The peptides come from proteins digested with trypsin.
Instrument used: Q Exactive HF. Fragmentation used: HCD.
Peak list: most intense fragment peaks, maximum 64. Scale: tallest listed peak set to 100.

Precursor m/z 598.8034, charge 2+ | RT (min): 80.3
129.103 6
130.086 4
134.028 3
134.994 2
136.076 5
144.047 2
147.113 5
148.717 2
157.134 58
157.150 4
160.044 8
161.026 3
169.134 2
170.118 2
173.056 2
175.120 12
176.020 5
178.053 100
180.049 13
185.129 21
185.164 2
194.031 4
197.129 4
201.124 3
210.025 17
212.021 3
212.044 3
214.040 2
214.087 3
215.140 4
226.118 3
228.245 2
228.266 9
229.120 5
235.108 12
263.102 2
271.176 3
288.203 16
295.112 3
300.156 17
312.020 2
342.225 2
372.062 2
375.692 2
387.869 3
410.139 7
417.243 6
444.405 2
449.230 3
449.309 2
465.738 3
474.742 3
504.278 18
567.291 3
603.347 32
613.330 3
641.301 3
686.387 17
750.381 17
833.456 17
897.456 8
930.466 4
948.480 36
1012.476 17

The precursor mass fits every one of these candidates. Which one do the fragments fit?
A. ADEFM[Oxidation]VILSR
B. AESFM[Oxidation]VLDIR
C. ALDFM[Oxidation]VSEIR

C: ALDFM[Oxidation]VSEIR.

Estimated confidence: 99%
Interpreted peaks:
m/z 157.134: a2
m/z 175.120: y1
m/z 185.129: b2
m/z 271.176: y2-NH3
m/z 288.203: y2
m/z 300.156: b3
m/z 375.692: y6^2
m/z 410.139: DFM[Oxidation] internal
m/z 417.243: y3
m/z 449.230: y7^2
m/z 504.278: y4
m/z 603.347: y5
m/z 686.387: y6-CH4SO
m/z 750.381: y6
m/z 833.456: y7-CH4SO
m/z 897.456: y7
m/z 948.480: y8-CH4SO
m/z 1012.476: y8